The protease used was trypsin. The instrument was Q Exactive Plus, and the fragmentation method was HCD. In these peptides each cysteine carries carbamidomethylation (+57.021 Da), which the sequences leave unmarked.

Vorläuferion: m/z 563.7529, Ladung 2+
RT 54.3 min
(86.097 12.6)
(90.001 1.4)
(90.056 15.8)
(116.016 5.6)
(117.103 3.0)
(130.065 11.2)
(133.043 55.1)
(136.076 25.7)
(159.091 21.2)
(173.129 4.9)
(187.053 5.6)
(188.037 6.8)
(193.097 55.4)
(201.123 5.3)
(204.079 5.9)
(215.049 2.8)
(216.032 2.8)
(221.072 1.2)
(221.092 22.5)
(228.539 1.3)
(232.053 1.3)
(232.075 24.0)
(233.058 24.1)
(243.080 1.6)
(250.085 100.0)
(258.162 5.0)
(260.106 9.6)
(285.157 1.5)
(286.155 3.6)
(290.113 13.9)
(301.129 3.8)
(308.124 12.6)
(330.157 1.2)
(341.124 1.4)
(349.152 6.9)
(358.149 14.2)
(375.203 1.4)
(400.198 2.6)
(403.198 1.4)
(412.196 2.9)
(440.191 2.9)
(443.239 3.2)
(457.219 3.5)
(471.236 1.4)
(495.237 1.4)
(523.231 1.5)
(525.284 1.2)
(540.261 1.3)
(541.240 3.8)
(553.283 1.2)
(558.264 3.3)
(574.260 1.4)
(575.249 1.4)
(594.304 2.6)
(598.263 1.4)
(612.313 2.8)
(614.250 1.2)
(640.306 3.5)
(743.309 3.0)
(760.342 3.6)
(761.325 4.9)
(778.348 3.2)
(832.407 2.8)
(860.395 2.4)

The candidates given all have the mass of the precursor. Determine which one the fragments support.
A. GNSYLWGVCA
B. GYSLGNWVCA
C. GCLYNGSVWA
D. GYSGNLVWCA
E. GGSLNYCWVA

The answer is GYSLGNWVCA, option B. The number of matched b and y ions is 4 for A, 6 for B, 2 for C, 4 for D and 2 for E.

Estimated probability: 99%
Identified fragments: 90.056 (y1) | 250.085 (y2) | 349.152 (y3) | 221.092 (b2) | 308.124 (b3) | 778.348 (b7) | 232.075 (y2-18) | 290.113 (b3-18) | 403.198 (b4-18) | 574.260 (b6-18) | 575.249 (b6-17) | 760.342 (b7-18) | 761.325 (b7-17) | 860.395 (b8-17) | 193.097 (a2) | 173.129 (SL-28 internal) | 201.123 (SL internal) | 258.162 (WV-28 internal) | 260.106 (VC internal) | 285.157 (LGN internal) | 286.155 (WV internal) | 301.129 (NW internal) | 358.149 (GNW internal) | 400.198 (NWV internal) | 457.219 (GNWV internal) | 471.236 (LGNW internal) | 86.097 (imm. L/I) | 133.043 (imm. C(cam)) | 136.076 (imm. Y) | 159.091 (imm. W)